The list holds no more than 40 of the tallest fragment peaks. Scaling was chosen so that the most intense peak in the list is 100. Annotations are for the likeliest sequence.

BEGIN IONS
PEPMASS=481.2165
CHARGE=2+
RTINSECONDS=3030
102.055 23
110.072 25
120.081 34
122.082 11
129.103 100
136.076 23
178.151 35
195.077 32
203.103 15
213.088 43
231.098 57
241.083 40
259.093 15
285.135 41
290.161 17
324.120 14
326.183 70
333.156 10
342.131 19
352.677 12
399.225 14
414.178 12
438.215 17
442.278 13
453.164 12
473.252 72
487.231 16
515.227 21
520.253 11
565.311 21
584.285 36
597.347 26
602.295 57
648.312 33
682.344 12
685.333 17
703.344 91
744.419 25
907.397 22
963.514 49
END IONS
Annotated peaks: {"y3 +HGL": 326.183, "y4 +F": 473.252, "y5 +E": 602.295, "y6 +T": 703.344, "b2 +EE": 259.093, "y5-H2O": 584.285, "y6-H2O": 685.333, "b2-H2O": 241.083, "b3-H2O": 342.131, "a1": 102.055, "a2": 231.098, "internal FH": 285.135, "internal EFH": 414.178, "internal TEFH": 515.227, "imm(H)": 110.072, "imm(F)": 120.081}
Putative peptide: EETEFHGL
Probability: 99%
Alternatives: none close
Elemental formula: C42H60N10O16
Calculated monoisotopic mass: 960.4189 Da
Explained intensity: 52%
Bond coverage: 4 of 7
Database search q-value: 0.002

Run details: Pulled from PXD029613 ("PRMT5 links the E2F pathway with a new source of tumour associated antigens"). The material is from Homo sapiens. Recorded for this sample: strain: HCT116; material: colon cancer cells. Protease: none. Acquisition instrument: Orbitrap Fusion Lumos.